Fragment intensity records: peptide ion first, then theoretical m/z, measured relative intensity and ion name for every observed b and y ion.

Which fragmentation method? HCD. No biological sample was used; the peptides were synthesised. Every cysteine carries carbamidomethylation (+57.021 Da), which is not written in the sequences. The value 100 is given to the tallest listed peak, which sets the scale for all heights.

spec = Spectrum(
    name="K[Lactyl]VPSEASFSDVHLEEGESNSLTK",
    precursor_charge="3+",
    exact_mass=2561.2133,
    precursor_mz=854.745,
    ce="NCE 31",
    peak_list={147.113: (41, "y1"), 248.160: (12, "y2"), 300.192: (30, "b2"), 418.211: (5, "y8++"), 448.277: (10, "y4"), 503.248: (3, "b9++"), 610.296: (6, "b11++"), 649.352: (21, "y6"), 672.326: (19, "y12++"), 721.860: (2, "y13++"), 778.394: (6, "y7"), 835.416: (8, "y8"), 896.423: (7, "y16++"), 939.939: (6, "y17++"), 964.458: (6, "y9"), 975.458: (7, "y18++"), 1005.489: (4, "b9"), 1039.979: (17, "y19++"), 1083.495: (19, "y20++"), 1093.501: (29, "y10"), 1132.022: (100, "y21++"), 1206.585: (19, "y11"), 1208.561: (8, "b22++"), 1343.644: (17, "y12"), 1356.643: (5, "b12"), 1442.712: (1, "y13"), 1557.739: (1, "y14"), 1644.771: (12, "y15"), 1878.872: (3, "y17")}
)

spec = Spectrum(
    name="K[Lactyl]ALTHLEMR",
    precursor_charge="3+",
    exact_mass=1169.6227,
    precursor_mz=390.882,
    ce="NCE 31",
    peak_list={175.119: (43, "y1"), 272.160: (35, "b2"), 274.647: (8, "y4++"), 306.159: (50, "y2"), 312.179: (20, "b5++"), 343.176: (100, "y5++"), 385.245: (15, "b3"), 393.700: (61, "y6++"), 435.202: (58, "y3"), 450.242: (42, "y7++"), 485.761: (77, "y8++"), 548.286: (85, "y4"), 623.351: (15, "b5"), 685.345: (27, "y5"), 736.435: (1, "b6"), 786.393: (26, "y6"), 899.477: (2, "y7"), 996.518: (1, "b8")}
)

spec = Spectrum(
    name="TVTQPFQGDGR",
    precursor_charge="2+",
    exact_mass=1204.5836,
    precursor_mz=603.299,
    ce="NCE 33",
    peak_list={175.119: (18, "y1"), 201.123: (9, "b2"), 232.140: (2, "y2"), 302.171: (1, "b3"), 404.189: (11, "y4"), 527.282: (3, "b5"), 532.247: (23, "y5"), 679.316: (100, "y6"), 904.427: (2, "y8")}
)

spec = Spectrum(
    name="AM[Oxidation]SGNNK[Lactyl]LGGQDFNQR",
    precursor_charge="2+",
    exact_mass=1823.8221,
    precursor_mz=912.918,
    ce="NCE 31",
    peak_list={175.119: (27, "y1"), 219.080: (12, "b2"), 303.178: (6, "y2"), 306.112: (4, "b3"), 363.133: (3, "b4"), 417.220: (8, "y3"), 477.176: (11, "b5"), 564.289: (19, "y4"), 591.219: (7, "b6"), 674.834: (3, "y11++"), 679.316: (19, "y5"), 760.366: (10, "y13++"), 791.335: (3, "b7"), 803.882: (1, "y14++"), 807.374: (4, "y6"), 864.396: (27, "y7"), 921.417: (100, "y8"), 961.441: (1, "b9"), 1034.501: (51, "y9"), 1234.617: (19, "y10"), 1348.660: (17, "y11"), 1408.616: (1, "b13"), 1462.703: (9, "y12"), 1519.725: (8, "y13"), 1606.757: (1, "y14")}
)

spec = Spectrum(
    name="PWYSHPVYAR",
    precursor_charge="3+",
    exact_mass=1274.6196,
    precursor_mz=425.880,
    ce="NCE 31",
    peak_list={175.119: (100, "y1"), 246.156: (9, "y2"), 284.139: (18, "b2"), 303.174: (38, "y5++"), 336.150: (6, "b5++"), 371.703: (21, "y6++"), 409.219: (56, "y3"), 415.219: (19, "y7++"), 434.211: (2, "b7++"), 447.203: (8, "b3"), 496.751: (26, "y8++"), 508.288: (18, "y4"), 515.743: (1, "b8++"), 534.235: (12, "b4"), 589.791: (16, "y9++"), 605.341: (72, "y5"), 671.294: (2, "b5"), 742.399: (2, "y6"), 768.346: (2, "b6"), 829.432: (10, "y7"), 992.495: (1, "y8")}
)

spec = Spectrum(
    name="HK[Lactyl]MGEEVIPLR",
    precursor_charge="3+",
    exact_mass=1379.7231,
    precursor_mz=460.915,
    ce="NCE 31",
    peak_list={169.595: (1, "b2++"), 175.119: (36, "y1"), 193.132: (10, "y3++"), 235.115: (7, "b3++"), 249.674: (4, "y4++"), 263.626: (1, "b4++"), 288.203: (14, "y2"), 299.208: (1, "y5++"), 328.147: (6, "b5++"), 338.182: (22, "b2"), 385.256: (100, "y3"), 392.668: (4, "b6++"), 428.250: (1, "y7++"), 469.223: (5, "b3"), 498.340: (38, "y4"), 526.244: (4, "b4"), 597.408: (15, "y5"), 622.339: (1, "y10++"), 655.287: (16, "b5"), 726.451: (4, "y6"), 784.329: (39, "b6"), 855.493: (1, "y7"), 883.398: (30, "b7"), 912.515: (1, "y8"), 996.482: (1, "b8")}
)

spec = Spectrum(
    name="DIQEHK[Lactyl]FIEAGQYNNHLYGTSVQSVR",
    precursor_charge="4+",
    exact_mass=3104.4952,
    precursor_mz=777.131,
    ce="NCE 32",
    peak_list={175.119: (33, "y1"), 229.118: (27, "b2"), 245.143: (5, "y4++"), 274.187: (4, "y2"), 294.677: (1, "y5++"), 357.177: (17, "b3"), 361.219: (9, "y3"), 388.717: (2, "y7++"), 412.201: (8, "b6++"), 485.735: (7, "b7++"), 489.278: (21, "y4"), 542.277: (4, "b8++"), 588.346: (11, "y5"), 606.798: (7, "b9++"), 608.299: (1, "y16+++"), 623.278: (3, "b5"), 623.831: (1, "y11++"), 675.378: (10, "y6"), 680.852: (4, "y12++"), 737.873: (1, "y13++"), 776.426: (100, "y7"), 819.405: (26, "y14++"), 823.394: (17, "b6"), 833.448: (37, "y8"), 873.410: (1, "b14++"), 883.434: (5, "y15++"), 911.945: (36, "y16++"), 947.464: (30, "y17++"), 970.463: (42, "b7"), 996.511: (18, "y9"), 997.497: (24, "y25+++"), 998.961: (3, "b16++"), 1011.985: (44, "y18++"), 1055.503: (2, "b17++"), 1068.527: (12, "y19++"), 1109.595: (13, "y10"), 1142.061: (3, "y20++"), 1212.589: (9, "b9"), 1242.119: (2, "y21++"), 1246.654: (1, "y11"), 1283.627: (1, "b10"), 1360.697: (2, "y12"), 1416.665: (1, "b24++")}
)

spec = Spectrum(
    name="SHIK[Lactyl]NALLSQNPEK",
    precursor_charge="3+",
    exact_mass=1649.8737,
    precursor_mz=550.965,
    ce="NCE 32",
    peak_list={147.113: (43, "y1"), 225.098: (19, "b2"), 269.653: (4, "b4++"), 276.155: (6, "y2"), 308.158: (4, "y5++"), 326.674: (24, "b5++"), 338.182: (10, "b3"), 362.193: (46, "b6++"), 373.208: (53, "y3"), 408.217: (7, "y7++"), 418.735: (4, "b7++"), 475.277: (2, "b8++"), 487.251: (30, "y4"), 518.793: (4, "b9++"), 538.298: (14, "b4"), 615.310: (11, "y5"), 639.844: (2, "b11++"), 652.341: (41, "b5"), 688.370: (2, "b12++"), 702.342: (100, "y6"), 723.378: (93, "b6"), 815.426: (89, "y7"), 836.462: (29, "b7"), 928.510: (3, "y8"), 949.547: (7, "b8"), 1278.680: (1, "b11")}
)

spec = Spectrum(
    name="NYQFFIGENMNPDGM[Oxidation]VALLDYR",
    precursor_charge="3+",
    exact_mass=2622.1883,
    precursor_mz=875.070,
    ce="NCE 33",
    peak_list={175.119: (11, "y1"), 278.114: (13, "b2"), 338.182: (100, "y2"), 340.192: (4, "y5++"), 406.172: (39, "b3"), 453.209: (17, "y3"), 553.241: (15, "b4"), 566.293: (15, "y4"), 633.313: (10, "y11++"), 679.377: (20, "y5"), 700.309: (9, "b5"), 750.414: (42, "y6"), 813.393: (5, "b6"), 849.483: (22, "y7"), 870.414: (1, "b7"), 996.518: (2, "y8"), 999.457: (2, "b8"), 1053.540: (15, "y9"), 1113.500: (2, "b9"), 1168.567: (9, "y10"), 1244.541: (2, "b10"), 1265.620: (33, "y11"), 1358.583: (1, "b11"), 1379.662: (4, "y12"), 1810.810: (1, "y16")}
)

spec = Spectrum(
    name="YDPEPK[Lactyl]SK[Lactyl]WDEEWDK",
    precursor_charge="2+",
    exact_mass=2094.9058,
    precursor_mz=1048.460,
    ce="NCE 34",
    peak_list={147.113: (37, "y1"), 262.140: (21, "y2"), 279.098: (8, "b2"), 448.219: (27, "y3"), 505.193: (15, "b4"), 577.262: (19, "y4"), 706.304: (20, "y5"), 796.367: (100, "y11++"), 821.331: (21, "y6"), 909.415: (12, "y13++"), 1007.411: (28, "y7"), 1207.527: (16, "y8"), 1294.559: (70, "y9"), 1494.675: (10, "y10"), 1591.728: (74, "y11")}
)

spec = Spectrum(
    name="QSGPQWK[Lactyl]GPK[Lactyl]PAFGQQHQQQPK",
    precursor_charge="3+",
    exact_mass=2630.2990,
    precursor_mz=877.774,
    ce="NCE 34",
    peak_list={147.113: (66, "y1"), 216.098: (37, "b2"), 244.166: (72, "y2"), 370.172: (26, "b4"), 628.341: (19, "y5"), 697.352: (50, "y12++"), 765.400: (19, "y6"), 797.410: (16, "y13++"), 869.931: (33, "b15++"), 874.447: (36, "y15++"), 974.505: (16, "y16++"), 1078.539: (48, "y9"), 1225.607: (19, "y10"), 1393.697: (100, "y12")}
)

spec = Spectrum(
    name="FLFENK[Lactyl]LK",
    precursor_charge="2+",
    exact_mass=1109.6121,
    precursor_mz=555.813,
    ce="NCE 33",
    peak_list={147.113: (5, "y1"), 260.197: (4, "y2"), 261.160: (23, "b2"), 408.228: (2, "b3"), 425.737: (4, "y6++"), 460.313: (8, "y3"), 482.279: (1, "y7++"), 574.356: (22, "y4"), 651.314: (1, "b5"), 703.398: (26, "y5"), 850.467: (100, "y6"), 963.551: (12, "y7")}
)

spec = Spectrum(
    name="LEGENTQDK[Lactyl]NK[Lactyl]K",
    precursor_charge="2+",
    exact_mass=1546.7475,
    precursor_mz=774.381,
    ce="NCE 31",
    peak_list={147.113: (62, "y1"), 243.134: (81, "b2"), 300.155: (39, "b3"), 347.229: (67, "y2"), 429.198: (28, "b4"), 452.740: (2, "y6++"), 461.272: (64, "y3"), 543.241: (12, "b5"), 544.249: (5, "b9++"), 560.286: (27, "y8++"), 661.388: (44, "y4"), 776.415: (69, "y5"), 904.473: (24, "y6"), 1005.521: (44, "y7"), 1087.490: (26, "b9"), 1119.564: (54, "y8"), 1201.533: (25, "b10"), 1305.628: (100, "y10"), 1401.649: (4, "b11"), 1434.671: (18, "y11")}
)